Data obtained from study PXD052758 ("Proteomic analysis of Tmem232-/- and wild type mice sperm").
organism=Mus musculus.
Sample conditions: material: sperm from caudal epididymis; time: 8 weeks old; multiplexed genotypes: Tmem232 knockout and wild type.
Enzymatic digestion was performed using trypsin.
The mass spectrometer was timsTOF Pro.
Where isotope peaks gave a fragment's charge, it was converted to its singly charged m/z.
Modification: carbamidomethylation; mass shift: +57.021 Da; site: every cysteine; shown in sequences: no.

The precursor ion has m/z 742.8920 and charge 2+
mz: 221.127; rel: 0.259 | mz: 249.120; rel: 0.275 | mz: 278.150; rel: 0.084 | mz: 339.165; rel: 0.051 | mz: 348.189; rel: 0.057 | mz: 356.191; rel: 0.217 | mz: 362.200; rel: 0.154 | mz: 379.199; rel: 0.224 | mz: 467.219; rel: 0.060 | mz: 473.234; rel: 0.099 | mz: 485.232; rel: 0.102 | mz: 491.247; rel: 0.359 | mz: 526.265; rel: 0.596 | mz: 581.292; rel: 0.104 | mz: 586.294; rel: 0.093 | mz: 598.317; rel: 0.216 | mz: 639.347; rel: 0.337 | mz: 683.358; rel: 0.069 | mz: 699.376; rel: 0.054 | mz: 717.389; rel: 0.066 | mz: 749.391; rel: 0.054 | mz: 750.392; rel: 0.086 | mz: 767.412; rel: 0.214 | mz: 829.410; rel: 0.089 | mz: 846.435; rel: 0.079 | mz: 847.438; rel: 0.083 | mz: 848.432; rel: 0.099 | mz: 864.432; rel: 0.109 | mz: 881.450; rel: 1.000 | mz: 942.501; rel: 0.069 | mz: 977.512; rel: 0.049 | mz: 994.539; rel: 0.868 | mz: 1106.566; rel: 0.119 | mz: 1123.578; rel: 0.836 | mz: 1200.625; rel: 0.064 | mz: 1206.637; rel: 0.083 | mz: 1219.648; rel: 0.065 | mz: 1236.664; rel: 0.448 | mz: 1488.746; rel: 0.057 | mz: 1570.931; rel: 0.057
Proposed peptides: {"TFIEINQIFTMK": 0.99}
Modified residues: none
Formula: C69H109N15O19S
Calculated mass: 1483.7745 Da
Mass error: -3.4 ppm
Matched intensity: 87%
Bonds covered: 9 of 11
Residues whose order the peaks leave open: T1-F2, M11-K12
What each peak is:
278.15: y2 +MK
379.20: y3 +T
526.27: y4 +F
639.35: y5 +I
767.41: y6 +Q
881.45: y7 +N
994.54: y8 +I
1123.58: y9 +E
1236.66: y10 +I
249.12: b2 +TF
362.20: b3 +I
491.25: b4 +E
846.44: b7 +INQ
749.39: y6-H2O
750.39: y6-NH3
864.43: y7-NH3
977.51: y8-NH3
1106.57: y9-NH3
1219.65: y10-NH3
683.36: y11-H2O^2+
473.23: b4-H2O
829.41: b7-NH3
942.50: b8-NH3
221.13: a2
356.19: internal-INQ
485.23: internal-EINQ
847.44: b7 13C